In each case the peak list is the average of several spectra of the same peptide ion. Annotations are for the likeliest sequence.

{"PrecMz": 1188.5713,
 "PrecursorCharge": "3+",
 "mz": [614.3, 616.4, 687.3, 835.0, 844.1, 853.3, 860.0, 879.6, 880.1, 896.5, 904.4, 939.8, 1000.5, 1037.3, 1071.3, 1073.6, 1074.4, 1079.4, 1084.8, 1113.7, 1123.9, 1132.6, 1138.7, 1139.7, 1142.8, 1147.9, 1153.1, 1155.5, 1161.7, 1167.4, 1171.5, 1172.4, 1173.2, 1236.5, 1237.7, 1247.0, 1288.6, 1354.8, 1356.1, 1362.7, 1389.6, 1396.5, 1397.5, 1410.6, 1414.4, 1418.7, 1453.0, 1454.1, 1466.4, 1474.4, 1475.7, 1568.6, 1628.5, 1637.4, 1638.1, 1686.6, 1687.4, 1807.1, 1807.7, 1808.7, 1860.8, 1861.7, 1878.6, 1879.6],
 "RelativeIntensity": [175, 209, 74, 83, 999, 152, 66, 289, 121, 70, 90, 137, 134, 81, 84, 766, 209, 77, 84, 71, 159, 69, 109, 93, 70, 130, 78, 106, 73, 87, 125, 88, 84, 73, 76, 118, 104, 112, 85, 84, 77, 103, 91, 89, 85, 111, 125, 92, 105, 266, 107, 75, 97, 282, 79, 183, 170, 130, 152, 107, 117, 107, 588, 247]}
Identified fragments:
y6: 616.4
y7: 687.3
y17++: 844.1
y18++: 879.6
b18++: 904.4
b19++: 939.8
y11: 1073.6
b11: 1084.8
y23++: 1123.9
b23++: 1138.7
b12: 1171.5
b12 isotope: 1172.4
y13: 1288.6
y14: 1389.6
y29++: 1410.6
b33-H2O++: 1628.5
b33++: 1637.4
b18: 1807.1
Suggested sequence: ILSLAC(cam)SPNGASFVC(cam)SAAAPSLTSQPDSSAPDIGSK
Certainty: high, 90%
Mods: carbamidomethylation on C6 and carbamidomethylation on C15; Chemical formula: C150H243N41O55S2; Calculated monoisotopic mass: 3562.6920 Da; Share of listed intensity explained: 41%; From protein: WD repeat-containing protein 91 (Wdr91, B2RYI0); Protein positions: 498-533

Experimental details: The sample was obtained from Rattus norvegicus. Peptide fragmentation: CID. Expect fragment mass errors of up to 0.5 m/z.